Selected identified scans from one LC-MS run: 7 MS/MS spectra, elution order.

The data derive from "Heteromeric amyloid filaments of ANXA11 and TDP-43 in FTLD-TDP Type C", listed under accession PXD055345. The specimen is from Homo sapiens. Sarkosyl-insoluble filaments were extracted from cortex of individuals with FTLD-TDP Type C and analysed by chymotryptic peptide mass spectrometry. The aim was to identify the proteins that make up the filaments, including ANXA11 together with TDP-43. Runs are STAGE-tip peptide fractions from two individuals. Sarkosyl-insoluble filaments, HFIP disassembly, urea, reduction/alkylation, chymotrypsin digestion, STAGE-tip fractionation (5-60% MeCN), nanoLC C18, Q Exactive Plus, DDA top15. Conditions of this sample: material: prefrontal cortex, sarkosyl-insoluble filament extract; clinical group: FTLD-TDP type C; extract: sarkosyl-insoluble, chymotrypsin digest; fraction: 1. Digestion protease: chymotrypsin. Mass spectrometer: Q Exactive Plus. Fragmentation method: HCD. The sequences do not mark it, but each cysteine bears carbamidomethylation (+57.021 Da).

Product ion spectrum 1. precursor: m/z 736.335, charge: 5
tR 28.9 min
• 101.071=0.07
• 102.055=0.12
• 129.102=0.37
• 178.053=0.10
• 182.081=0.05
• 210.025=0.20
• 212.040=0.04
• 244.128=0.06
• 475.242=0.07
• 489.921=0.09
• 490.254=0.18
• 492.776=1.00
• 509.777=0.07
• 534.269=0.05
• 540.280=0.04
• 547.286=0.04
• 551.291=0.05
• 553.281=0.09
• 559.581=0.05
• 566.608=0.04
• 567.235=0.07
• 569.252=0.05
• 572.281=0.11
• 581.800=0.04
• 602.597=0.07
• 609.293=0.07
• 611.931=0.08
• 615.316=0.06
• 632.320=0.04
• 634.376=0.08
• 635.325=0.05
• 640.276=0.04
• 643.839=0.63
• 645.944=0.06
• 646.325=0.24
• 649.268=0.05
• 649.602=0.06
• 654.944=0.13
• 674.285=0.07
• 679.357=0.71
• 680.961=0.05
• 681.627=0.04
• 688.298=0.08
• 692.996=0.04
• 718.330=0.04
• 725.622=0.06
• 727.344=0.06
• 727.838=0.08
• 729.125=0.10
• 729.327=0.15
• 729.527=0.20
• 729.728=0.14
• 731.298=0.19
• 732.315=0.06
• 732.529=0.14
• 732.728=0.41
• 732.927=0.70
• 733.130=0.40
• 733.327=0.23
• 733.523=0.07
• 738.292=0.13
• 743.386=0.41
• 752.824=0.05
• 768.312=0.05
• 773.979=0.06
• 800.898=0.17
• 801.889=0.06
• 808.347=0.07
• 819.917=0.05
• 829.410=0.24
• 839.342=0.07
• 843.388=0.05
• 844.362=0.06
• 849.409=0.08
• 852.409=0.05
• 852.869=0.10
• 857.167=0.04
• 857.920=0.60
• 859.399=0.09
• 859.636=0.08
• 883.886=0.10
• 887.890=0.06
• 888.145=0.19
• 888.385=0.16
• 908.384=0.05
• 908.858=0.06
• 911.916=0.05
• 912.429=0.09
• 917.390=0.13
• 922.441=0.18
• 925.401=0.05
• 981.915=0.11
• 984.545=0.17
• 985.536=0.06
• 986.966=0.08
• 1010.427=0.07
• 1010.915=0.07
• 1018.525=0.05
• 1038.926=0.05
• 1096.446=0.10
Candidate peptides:
* KDWEESKDDQKDAEEEGGDQAGQNIRKDRHY as its M+1 isotope, 99%
Fragment ions:
679.357 → y11++
732.927 → precursor-NH3^5 iso1
643.839 → y10++
857.920 → y15++
732.728 → precursor-NH3^5
743.386 → y12++
733.130 → precursor-NH3^5 iso2
829.410 → y14++
733.327 → precursor-NH3^5 iso3
731.298 → b19+++
922.441 → y16++
800.898 → y13++
732.529 → precursor-H2O^5
654.944 → b16+++
917.390 → b15++
102.055 → imm. E
572.281 → y15+++
981.915 → b16++
852.869 → b14++
1096.446 → b19++
553.281 → y14+++
688.298 → b5+
986.966 → y17++
849.409 → y15-NH3++
611.931 → b15+++
101.071 → imm. Q
567.235 → b9++
475.242 → y3+
1010.427 → b17++
244.128 → b2+
773.979 → b20+++
844.362 → b14-NH3++
534.269 → y13+++
1038.926 → b18++
551.291 → y8++
752.824 → b12++
182.081 → y1+
908.384 → b15-H2O++
635.325 → y10-NH3++
925.401 → y24+++

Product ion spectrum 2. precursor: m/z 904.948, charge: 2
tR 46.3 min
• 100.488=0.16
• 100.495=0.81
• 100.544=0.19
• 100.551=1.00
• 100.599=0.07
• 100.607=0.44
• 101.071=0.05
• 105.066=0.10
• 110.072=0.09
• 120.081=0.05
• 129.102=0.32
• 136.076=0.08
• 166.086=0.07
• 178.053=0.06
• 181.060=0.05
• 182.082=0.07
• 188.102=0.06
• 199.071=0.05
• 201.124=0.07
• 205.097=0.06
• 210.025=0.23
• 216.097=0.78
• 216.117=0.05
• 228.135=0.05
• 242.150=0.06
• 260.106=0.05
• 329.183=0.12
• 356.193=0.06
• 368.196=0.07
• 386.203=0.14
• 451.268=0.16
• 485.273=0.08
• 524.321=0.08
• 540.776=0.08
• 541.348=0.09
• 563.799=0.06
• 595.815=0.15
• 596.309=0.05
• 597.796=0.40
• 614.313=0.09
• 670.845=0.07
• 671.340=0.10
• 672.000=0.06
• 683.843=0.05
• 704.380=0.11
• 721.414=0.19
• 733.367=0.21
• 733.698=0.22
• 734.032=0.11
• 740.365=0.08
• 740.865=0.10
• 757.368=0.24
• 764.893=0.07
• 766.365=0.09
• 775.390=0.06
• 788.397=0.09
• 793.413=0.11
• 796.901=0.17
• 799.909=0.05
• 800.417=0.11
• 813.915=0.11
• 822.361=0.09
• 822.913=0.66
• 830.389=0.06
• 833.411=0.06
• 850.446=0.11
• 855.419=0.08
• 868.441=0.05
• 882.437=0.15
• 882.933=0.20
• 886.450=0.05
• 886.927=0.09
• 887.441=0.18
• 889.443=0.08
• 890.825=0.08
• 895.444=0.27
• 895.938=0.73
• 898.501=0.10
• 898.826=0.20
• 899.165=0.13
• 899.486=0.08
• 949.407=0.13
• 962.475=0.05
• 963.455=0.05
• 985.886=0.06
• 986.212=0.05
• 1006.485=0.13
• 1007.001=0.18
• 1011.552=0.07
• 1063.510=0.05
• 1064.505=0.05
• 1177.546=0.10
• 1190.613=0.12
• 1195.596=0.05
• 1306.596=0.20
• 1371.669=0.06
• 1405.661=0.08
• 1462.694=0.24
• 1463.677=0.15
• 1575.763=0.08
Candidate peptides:
* SQIGVENTEENRRLY as its M+1 isotope, 99%
Fragment ions:
216.097 → b2+
895.938 → precursor-NH3++
597.796 → y9++
895.444 → precursor-H2O++
757.368 → b13++
1462.694 → y12-NH3+
1306.596 → y10-NH3+
721.414 → y5+
796.901 → y13++
451.268 → y3+
386.203 → b4+
329.183 → b3+
850.446 → y6+
704.380 → y5-NH3+
813.915 → b14++
740.865 → y12++ iso1
1177.546 → y9-NH3+
788.397 → y13-NH3++
614.313 → b6+
740.365 → y12++
1575.763 → y13-NH3+
540.776 → y8++
485.273 → b5+
1405.661 → y11-NH3+
136.076 → imm. Y
182.082 → y1+
368.196 → b4-H2O+
188.102 → a2+
199.071 → b2-NH3+
1064.505 → y8-NH3+ iso1
962.475 → y7-NH3+
596.309 → b6-H2O+
101.071 → imm. Q
1063.510 → y8-NH3+

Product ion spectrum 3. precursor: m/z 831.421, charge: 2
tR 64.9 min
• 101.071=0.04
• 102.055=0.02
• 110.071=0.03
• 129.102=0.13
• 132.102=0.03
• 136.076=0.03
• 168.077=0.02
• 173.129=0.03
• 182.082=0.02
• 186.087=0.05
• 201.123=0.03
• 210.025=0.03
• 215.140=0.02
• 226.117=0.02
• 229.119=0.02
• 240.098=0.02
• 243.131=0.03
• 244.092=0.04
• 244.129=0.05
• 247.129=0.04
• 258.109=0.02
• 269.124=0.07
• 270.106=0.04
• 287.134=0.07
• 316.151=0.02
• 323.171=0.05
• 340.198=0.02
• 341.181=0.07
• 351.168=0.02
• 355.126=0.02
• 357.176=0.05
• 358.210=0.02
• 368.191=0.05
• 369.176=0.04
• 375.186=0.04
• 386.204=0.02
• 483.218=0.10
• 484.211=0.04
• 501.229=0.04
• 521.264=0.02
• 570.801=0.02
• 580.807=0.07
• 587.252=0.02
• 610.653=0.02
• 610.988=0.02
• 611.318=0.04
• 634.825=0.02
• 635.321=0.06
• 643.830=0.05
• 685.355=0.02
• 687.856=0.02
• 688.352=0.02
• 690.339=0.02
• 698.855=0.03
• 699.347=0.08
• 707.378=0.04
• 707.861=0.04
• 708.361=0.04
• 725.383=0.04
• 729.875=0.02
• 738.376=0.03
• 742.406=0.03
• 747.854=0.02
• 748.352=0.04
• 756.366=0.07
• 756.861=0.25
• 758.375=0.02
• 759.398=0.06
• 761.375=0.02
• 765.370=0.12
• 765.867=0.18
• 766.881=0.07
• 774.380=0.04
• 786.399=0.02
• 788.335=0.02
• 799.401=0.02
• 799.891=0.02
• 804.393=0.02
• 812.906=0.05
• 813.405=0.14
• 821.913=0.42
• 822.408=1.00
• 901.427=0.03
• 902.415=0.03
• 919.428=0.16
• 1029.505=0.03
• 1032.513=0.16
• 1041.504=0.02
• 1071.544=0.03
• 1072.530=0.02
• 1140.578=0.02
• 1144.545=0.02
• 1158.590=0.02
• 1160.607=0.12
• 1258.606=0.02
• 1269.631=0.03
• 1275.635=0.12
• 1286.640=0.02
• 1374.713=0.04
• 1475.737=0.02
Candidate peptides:
* QGTVDKLCRVEQDL as its M+1 isotope, 99%
Fragment ions:
822.408 → precursor-NH3++
821.913 → precursor-H2O++
756.861 → b13-NH3++
765.867 → b13++ iso1
1032.513 → y8+
919.428 → y7+
1275.635 → y10+
1160.607 → y9+
765.370 → b13++
483.218 → b5-H2O+
699.347 → b12-NH3++
756.366 → b13-H2O++
269.124 → b3-H2O+
287.134 → b3+
580.807 → y9++
766.881 → y13++
635.321 → b11-NH3++
759.398 → y6+
186.087 → b2+
643.830 → b11++
244.129 → internal DK
357.176 → y3-H2O+
368.191 → b4-H2O+
708.361 → b12++ iso1
725.383 → b7-NH3+
375.186 → y3+
244.092 → internal QD
611.318 → b6-H2O+
369.176 → b4-NH3+
501.229 → b5+
270.106 → b3-NH3+
1374.713 → y11+
247.129 → y2+
101.071 → a1+
707.861 → b12++
698.855 → b12-H2O++
901.427 → y7-H2O+
1269.631 → b11-NH3+
201.123 → internal TV
742.406 → b7+
173.129 → internal TV-CO
738.376 → y12++
132.102 → y1+
634.825 → b11-H2O++
258.109 → internal EQ
688.352 → y11++ iso1
1041.504 → b9-NH3+
1140.578 → b10-NH3+
1475.737 → y12+
1286.640 → b11+
316.151 → internal TVD
168.077 → b2-H2O+
240.098 → internal EQ-H2O
687.856 → y11++
102.055 → imm. E
758.375 → y13-NH3++
521.264 → b9-NH3++
386.204 → b4+
229.119 → y2-H2O+
1258.606 → y10-NH3+
358.210 → a4+

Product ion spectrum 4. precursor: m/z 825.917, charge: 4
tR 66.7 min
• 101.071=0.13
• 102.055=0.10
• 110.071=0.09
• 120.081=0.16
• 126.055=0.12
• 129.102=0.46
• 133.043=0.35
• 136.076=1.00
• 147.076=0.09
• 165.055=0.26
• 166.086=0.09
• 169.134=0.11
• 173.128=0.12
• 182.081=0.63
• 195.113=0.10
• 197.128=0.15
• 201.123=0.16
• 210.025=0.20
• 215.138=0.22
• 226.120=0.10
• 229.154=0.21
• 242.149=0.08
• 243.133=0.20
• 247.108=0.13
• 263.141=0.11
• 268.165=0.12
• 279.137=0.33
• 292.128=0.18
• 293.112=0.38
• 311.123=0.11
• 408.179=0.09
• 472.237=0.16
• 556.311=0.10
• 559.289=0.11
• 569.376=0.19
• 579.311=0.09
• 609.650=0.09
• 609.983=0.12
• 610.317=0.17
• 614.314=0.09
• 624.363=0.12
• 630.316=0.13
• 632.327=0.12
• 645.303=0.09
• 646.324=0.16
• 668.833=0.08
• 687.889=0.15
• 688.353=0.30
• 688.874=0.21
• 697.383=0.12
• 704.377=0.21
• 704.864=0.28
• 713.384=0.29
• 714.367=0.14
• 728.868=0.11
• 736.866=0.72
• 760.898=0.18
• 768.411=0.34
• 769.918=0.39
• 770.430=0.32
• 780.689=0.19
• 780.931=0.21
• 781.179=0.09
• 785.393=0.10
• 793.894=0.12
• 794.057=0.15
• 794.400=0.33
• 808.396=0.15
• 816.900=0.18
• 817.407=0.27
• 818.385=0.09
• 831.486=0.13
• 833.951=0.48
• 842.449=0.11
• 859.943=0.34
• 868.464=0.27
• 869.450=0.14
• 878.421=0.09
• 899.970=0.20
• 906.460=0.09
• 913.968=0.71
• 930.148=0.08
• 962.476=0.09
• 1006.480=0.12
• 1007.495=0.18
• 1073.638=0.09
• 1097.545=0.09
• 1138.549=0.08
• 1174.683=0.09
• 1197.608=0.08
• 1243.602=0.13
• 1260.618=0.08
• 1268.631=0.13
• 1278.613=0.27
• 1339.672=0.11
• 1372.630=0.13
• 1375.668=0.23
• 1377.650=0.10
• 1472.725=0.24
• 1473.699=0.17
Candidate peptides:
* GAYPVAAKARAGGGPTLQCPPPSSPEKAASLEY as its M+2 isotope, 90%
Fragment ions:
136.076 → imm. Y
736.866 → y14++
913.968 → b19++
182.081 → y1+
833.951 → b18++
769.918 → b17++
293.112 → y2-H2O+
133.043 → imm. C(cam)
688.353 → y13++
713.384 → b16++
704.864 → b16-NH3++
1278.613 → y12+
1472.725 → y14+
1375.668 → y13+
704.377 → b16-H2O++
1007.495 → y9+
292.128 → b3+
610.317 → b19+++ iso2
630.316 → b7+
101.071 → a2+
609.983 → b19+++ iso1
268.165 → internal PVA
311.123 → y2+
559.289 → b6+
556.311 → b18+++
102.055 → imm. E
906.460 → b28+++
609.650 → b19+++
1260.618 → y12-H2O+
930.148 → b29+++
242.149 → internal VAA

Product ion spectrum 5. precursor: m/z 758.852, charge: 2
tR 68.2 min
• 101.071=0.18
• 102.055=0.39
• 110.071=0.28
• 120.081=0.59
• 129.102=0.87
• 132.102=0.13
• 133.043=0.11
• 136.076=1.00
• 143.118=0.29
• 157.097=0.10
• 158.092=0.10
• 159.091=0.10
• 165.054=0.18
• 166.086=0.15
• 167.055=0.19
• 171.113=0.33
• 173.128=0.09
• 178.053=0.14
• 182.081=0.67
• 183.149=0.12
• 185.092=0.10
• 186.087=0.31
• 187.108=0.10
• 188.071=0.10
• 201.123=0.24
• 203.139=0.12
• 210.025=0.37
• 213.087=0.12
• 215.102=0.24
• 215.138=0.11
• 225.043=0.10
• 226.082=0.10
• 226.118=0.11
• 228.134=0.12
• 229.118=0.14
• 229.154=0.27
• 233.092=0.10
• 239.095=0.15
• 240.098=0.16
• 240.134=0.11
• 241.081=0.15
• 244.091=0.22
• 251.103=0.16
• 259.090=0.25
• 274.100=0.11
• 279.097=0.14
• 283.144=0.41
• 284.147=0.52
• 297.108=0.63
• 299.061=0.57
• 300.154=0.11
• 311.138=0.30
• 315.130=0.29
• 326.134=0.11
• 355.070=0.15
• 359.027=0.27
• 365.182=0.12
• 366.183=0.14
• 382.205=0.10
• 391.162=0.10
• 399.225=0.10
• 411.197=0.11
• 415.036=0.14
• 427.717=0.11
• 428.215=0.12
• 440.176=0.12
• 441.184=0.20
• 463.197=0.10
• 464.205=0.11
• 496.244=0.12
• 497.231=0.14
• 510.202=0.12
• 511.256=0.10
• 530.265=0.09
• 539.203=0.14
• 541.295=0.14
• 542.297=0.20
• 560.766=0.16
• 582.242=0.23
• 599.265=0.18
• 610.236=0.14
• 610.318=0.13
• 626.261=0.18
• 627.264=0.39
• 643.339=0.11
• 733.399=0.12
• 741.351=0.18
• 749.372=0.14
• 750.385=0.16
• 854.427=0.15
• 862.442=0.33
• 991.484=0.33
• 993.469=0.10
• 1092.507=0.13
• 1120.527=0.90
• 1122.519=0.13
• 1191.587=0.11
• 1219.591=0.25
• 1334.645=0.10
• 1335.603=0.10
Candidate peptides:
* GIGRFTTEEEVDY as its M+1 isotope, 99%
Fragment ions:
136.076 → imm. Y
1120.527 → b10+
182.081 → y1+
297.108 → y2+
120.081 → imm. F
102.055 → imm. E
171.113 → b2+
862.442 → b8+
991.484 → b9+
143.118 → a2+
1219.591 → b11+
560.766 → b10++
279.097 → y2-H2O+
496.244 → b9++
228.134 → b3+
733.399 → b7+

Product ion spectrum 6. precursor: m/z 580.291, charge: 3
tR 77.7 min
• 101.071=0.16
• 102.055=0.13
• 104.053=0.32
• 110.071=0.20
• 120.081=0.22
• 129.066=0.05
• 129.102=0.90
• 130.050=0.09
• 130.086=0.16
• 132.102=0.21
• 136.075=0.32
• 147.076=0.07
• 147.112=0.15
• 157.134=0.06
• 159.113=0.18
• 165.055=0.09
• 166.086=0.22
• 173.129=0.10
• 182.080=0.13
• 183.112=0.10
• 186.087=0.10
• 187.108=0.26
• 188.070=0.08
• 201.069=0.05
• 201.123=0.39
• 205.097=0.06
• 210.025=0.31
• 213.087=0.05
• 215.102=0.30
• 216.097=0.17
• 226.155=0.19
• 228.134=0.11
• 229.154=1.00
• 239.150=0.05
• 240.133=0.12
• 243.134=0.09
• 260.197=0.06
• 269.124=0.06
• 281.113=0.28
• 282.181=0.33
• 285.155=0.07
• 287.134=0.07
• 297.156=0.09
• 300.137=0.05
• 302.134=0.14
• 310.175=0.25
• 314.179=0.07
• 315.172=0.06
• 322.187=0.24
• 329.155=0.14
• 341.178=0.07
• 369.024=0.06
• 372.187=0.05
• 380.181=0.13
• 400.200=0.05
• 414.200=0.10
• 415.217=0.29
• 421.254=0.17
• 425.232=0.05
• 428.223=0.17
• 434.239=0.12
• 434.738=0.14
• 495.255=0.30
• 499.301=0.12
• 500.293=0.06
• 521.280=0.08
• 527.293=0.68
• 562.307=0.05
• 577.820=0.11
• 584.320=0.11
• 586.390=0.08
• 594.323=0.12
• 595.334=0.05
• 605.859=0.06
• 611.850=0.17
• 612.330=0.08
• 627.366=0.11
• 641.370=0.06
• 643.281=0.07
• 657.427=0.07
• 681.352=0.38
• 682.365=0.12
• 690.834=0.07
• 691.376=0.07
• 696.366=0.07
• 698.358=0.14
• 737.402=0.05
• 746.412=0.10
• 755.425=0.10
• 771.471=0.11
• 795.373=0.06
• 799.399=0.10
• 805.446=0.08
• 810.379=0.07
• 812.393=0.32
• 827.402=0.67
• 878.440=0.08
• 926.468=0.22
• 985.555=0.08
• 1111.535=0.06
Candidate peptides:
* ALHVYNEVMSVGQKY as its M+1 isotope, 99%
Fragment ions:
827.402 → b7+
681.352 → y6+
104.053 → imm. M
136.075 → imm. Y
812.393 → y7+
495.255 → y4+
310.175 → y2+
322.187 → b3+
926.468 → b8+
110.071 → imm. H
421.254 → b4+
101.071 → imm. Q
698.358 → b6+
182.080 → y1+
102.055 → imm. E
594.323 → y5+
584.320 → b5+
414.200 → b7++
285.155 → internal VGQ
810.379 → b7-NH3+
147.076 → y2-NH3++
341.178 → y6++
314.179 → internal GQK
795.373 → y7-NH3+
157.134 → a2+
372.187 → internal SVGQ

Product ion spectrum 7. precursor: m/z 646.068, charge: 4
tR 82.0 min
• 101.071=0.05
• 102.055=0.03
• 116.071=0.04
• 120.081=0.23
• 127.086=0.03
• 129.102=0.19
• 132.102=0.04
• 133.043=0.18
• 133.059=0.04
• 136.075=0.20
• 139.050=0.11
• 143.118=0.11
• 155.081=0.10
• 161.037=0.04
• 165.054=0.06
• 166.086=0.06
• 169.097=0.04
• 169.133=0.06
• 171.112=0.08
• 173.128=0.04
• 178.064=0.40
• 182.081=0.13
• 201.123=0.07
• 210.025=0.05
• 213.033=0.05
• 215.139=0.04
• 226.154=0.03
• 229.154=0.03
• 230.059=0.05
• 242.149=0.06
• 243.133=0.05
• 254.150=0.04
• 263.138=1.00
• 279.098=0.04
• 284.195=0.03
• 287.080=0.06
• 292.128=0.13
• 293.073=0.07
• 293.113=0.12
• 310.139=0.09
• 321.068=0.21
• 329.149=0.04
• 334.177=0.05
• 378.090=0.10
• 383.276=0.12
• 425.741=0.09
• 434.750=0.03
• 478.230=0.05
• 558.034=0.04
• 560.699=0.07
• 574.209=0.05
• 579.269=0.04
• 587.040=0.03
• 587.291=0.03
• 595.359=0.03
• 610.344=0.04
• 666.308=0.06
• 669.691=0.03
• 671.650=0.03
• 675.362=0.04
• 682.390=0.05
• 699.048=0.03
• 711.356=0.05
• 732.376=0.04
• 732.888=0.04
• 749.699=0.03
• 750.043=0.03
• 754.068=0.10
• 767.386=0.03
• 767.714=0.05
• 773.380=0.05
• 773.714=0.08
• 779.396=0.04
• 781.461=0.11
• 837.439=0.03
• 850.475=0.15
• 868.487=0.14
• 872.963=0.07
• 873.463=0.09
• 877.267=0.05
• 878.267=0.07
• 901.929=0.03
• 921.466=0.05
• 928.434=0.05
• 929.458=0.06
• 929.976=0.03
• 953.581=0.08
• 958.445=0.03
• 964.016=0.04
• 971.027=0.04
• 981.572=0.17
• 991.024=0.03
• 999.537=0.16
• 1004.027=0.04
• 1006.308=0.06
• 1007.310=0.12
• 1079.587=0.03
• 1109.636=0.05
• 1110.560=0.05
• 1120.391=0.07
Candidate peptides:
* CCGPVPVRAIKEGDLSTKYDAPF as its M+1 isotope, 90%
Fragment ions:
263.138 → y2+
120.081 → imm. F
321.068 → b2+
136.075 → imm. Y
133.043 → a1+
378.090 → b3+
754.068 → y21+++
773.714 → b21+++ iso1
293.073 → a2+
166.086 → y1+
574.209 → b5+
928.434 → y8+
478.230 → internal KYDA
773.380 → b21+++
711.356 → b19+++
334.177 → y3+
1110.560 → b10+
254.150 → internal GPV
1004.027 → y18++
102.055 → imm. E
749.699 → b20+++
669.691 → y18+++